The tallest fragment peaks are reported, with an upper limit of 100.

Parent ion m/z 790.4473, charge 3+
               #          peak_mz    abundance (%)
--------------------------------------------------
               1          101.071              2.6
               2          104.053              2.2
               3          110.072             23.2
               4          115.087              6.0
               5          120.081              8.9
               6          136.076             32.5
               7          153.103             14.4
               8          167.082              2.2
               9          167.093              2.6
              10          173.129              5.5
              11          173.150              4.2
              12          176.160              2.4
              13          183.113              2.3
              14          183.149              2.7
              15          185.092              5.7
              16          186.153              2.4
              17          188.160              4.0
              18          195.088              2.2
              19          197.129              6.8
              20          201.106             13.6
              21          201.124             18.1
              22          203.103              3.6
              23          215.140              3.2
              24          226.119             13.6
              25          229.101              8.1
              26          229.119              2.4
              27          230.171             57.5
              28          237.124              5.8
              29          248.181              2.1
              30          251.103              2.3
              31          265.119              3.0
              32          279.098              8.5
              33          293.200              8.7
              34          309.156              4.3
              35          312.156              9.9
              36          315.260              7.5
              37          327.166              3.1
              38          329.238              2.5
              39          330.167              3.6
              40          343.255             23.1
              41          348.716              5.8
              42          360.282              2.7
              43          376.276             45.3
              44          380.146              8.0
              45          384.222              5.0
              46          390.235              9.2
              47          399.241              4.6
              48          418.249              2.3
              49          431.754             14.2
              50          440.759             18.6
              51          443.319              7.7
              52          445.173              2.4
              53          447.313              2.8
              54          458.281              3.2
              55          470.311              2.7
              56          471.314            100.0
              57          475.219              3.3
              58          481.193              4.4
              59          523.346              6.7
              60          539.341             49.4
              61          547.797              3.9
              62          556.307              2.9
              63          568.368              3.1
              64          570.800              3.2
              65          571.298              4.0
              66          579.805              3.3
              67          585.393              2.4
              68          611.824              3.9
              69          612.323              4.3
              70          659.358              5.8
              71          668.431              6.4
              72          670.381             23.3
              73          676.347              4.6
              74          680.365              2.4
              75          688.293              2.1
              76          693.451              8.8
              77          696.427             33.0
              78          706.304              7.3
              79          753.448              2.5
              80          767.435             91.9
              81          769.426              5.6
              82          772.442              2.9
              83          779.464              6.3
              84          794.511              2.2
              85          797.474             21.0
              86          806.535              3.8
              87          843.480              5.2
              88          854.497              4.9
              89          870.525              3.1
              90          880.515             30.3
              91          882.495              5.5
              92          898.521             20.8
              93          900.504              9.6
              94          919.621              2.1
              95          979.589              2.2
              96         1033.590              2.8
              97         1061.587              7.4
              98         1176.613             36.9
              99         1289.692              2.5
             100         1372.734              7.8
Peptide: (+229.16)-LQPQTTYDITVLPMYK(+229.16) (confident)
Modifications: a TMT 6/10/11-plex tag on the N-terminus and a TMT 6/10/11-plex tag on K16; Molecular formula: C104[13C]8H179N21[15N]2O30S; Monoisotopic mass: 2368.3118 Da; Error: +3.5 ppm; Share of listed intensity explained: 76%; Protein match: Collagen alpha-1(XII) chain (Col12a1, Q60847); Location: 1055-1070; Taxon: Mus musculus; Residues whose order the peaks leave open: none
Annotated peaks:
y1: 376.276
y2: 539.341
y3: 670.381
y4: 767.435
y4++: 384.222
y5: 880.515
y5++: 440.759
y6: 979.589
b1: 343.255
b2: 471.314
b3: 568.368
b4: 696.427
b5: 797.474
b6: 898.521
b7: 1061.587
b8: 1176.613
b9: 1289.692
b5-H2O: 779.464
b10-H2O: 1372.734
a1: 315.260
a2: 443.319
a4: 668.431
a6: 870.525
a7: 1033.590
internal TV-CO: 173.129
internal TV-H2O: 183.113
internal TT-H2O: 185.092
internal IT-H2O: 197.129
internal PM-CO: 201.106
internal TV: 201.124
internal TT: 203.103
internal IT: 215.140
internal QP: 226.119
internal PM: 229.101
internal DI: 229.119
internal TY-CO: 237.124
internal YD-CO: 251.103
internal TY: 265.119
internal YD: 279.098
internal PQT-H2O: 309.156
internal DIT-H2O: 312.156
internal PQT: 327.166
internal DIT: 330.167
internal TYD: 380.146
internal TTYD: 481.193
internal PQTTYD: 706.304
imm(Q): 101.071
imm(M): 104.053
imm(Y): 136.076
whole tag: 230.171

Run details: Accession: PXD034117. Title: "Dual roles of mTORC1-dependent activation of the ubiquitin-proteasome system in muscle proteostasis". The sample was obtained from Mus musculus. Recorded for this sample: material: skeletal muscle. The digest was prepared with trypsin. Instrument = Q Exactive HF.